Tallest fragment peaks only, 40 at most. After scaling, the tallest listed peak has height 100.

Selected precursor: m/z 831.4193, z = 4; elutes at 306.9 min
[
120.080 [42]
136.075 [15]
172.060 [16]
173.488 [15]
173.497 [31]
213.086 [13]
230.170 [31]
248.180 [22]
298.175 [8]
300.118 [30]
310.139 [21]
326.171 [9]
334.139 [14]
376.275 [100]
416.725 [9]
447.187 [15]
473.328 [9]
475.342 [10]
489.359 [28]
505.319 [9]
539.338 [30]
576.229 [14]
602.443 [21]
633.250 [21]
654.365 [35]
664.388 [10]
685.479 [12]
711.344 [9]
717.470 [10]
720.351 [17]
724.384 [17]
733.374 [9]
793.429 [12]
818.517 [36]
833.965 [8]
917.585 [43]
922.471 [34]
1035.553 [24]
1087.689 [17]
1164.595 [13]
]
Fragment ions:
y1 376.275
y2 539.338
y3 654.365
y11++ 724.384
b3 664.388
b4 793.429
b5 922.471
b6 1035.553
b7 1164.595
b9++ 720.351
b9-H2O++ 711.344
int PD 213.086
int PPD 310.139
immonium F 120.080
immonium Y 136.075
cleaved tag 230.170
Possible peptides:
  [TMT6plex]-FSK[Lactyl]EEIEQM[Oxidation]FAAFPPDVTGNLDYK[TMT6plex] (uncertain, 40%)
Measured neutral mass: 3321.648 Da

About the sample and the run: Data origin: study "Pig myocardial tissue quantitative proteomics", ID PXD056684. The biological material was derived from Sus scrofa domesticus. Recorded for this sample: strain: Large White; material: myocardial tissue. Digestion was done with trypsin. The instrument was Orbitrap Fusion, and the fragmentation method was HCD.